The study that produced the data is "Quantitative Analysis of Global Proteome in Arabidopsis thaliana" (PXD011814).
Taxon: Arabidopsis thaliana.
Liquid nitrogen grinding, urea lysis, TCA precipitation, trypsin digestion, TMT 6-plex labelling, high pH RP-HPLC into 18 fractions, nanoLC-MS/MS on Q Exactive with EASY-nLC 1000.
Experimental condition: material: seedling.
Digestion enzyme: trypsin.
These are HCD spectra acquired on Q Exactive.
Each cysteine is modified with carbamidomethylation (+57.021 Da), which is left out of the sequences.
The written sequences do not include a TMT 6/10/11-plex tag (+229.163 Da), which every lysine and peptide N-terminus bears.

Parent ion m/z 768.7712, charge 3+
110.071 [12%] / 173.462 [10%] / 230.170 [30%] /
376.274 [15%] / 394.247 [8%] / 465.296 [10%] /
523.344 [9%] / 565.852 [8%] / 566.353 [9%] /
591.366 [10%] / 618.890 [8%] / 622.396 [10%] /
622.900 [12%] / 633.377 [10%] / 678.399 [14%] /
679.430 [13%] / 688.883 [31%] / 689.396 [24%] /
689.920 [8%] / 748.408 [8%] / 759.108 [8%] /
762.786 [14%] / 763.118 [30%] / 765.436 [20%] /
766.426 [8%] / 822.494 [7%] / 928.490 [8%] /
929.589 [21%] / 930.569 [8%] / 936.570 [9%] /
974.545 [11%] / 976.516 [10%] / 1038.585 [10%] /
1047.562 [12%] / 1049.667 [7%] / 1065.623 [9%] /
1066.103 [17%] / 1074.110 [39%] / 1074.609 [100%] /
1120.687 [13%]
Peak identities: 376.274 = y1 +K, 633.377 = y4 +EAG, 748.408 = y5 +D, 976.516 = y7 +DI, 1047.562 = y8 +A, 936.570 = b8, 1049.667 = b9 +L, 1120.687 = b10 +A, 110.071 = immonium H, 230.170 = whole tag
Match: GPAPLSLALAHADIDEAGK 0.90
PTMs: only the fixed ones
Molecular formula: C97[13C]8H172N24[15N]2O31
Theoretical neutral mass: 2303.2891 Da
Precursor error: +1.2 ppm
Backbone bonds with an ion: 8 of 18
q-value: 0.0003
Order taken from the database: G1-A8, D13-I14, E16-G18